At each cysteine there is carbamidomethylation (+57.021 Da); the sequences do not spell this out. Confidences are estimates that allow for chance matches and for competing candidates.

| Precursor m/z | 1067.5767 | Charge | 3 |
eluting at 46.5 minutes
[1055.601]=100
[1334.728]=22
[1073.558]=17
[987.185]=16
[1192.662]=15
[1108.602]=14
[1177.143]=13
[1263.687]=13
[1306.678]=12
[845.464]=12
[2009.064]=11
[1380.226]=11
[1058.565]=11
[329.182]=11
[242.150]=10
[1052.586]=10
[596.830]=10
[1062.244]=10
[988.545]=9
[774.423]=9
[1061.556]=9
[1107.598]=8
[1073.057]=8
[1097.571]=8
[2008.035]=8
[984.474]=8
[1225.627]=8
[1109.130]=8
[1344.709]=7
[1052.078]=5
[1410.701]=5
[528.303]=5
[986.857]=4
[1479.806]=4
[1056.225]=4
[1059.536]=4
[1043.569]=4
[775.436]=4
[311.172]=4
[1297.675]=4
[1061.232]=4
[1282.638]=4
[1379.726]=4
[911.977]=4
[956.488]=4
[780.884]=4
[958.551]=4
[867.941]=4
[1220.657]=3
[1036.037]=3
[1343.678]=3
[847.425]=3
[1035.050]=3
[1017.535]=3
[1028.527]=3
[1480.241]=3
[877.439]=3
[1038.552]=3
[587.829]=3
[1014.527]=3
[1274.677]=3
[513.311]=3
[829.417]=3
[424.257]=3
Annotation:
513.311  y4
774.423  y6
845.464  y7
958.551  y8
1055.601  y9
528.303  y9²⁺
1192.662  y10
596.830  y10²⁺
1263.687  y11
1334.728  y12
1052.078  y19²⁺
1108.602  y20²⁺
1177.143  y21²⁺
1379.726  y24²⁺
1479.806  y26²⁺
986.857  y26³⁺
242.150  b2
329.182  b3
847.425  b7
984.474  b8
1097.571  b9
1225.627  b10
1282.638  b11
1410.701  b12
2008.035  b18
1073.057  b19²⁺
1043.569  y19-NH3²⁺
1297.675  y23-NH3²⁺
311.172  b3-H2O
424.257  b4-H2O
829.417  b7-H2O
867.941  b15-H2O²⁺
956.488  a8
1061.232  precursor-H2O³⁺
1061.556  precursor-NH3³⁺
987.185  y26³⁺ 13C
1052.586  y19²⁺ 13C
1073.558  b19²⁺ 13C
1380.226  y24²⁺ 13C
Interpretation: LQSLFEEHLQGQLQTLAAHPIANFPLQR at M+1
Estimated confidence: good, 90%
Competing matches: none found
Modifications: none
Molecular formula: C145H227N41O41
Calculated mass: 3198.6938 Da
Bonds covered: 17 of 27
Taxon: Homo sapiens

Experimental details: Sample organism: Homo sapiens. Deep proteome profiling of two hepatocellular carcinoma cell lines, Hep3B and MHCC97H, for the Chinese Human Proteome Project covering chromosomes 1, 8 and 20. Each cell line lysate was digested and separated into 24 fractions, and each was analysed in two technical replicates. Recorded for this sample: run type: fraction series; strain: Hep3B; material: cells; health: hepatocellular carcinoma; method: Q Exactive, data-dependent LC-MS/MS; fraction: fraction 20. Ions fragmented via HCD.